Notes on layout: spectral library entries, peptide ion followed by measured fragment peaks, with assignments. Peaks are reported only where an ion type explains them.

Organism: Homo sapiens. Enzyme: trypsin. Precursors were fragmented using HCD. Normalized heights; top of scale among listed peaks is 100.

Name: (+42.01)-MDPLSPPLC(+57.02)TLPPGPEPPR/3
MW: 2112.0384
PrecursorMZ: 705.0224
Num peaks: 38
102.055 4 imm. E
104.053 3 imm. M
133.043 4 imm. C(cam)
146.063 6 a_1
155.081 3 PG internal
173.128 6 LS-CO internal
174.058 13 b_1
175.119 6 y_1
183.148 9 PL-CO internal
185.091 6 SP internal
195.112 3 PP internal
201.123 6 LS internal
211.143 7 PL internal
213.086 5 DP internal
215.139 4 TL internal
280.165 4 PLS-H2O internal
289.085 6 b_2
298.176 16 PLS internal
308.196 9 PPL internal
326.170 5 DPL internal
369.223 19 y_3
375.200 22 y_7²⁺
386.137 19 b_3
413.200 4 DPLS internal
423.726 100 y_8²⁺
468.227 8 PPLC(+57.02) internal
478.228 3 PPGPE internal
499.223 6 b_4
569.274 8 PPLC(+57.02)T internal
595.322 4 y_5
605.368 3 PLSPPL internal
652.340 11 y_6
682.359 11 PPLC(+57.02)TL internal
749.392 26 y_7
764.402 32 y_14²⁺
829.419 4 y_8-NH3
846.445 82 y_8
1060.573 4 y_10
Estimated probability: 99%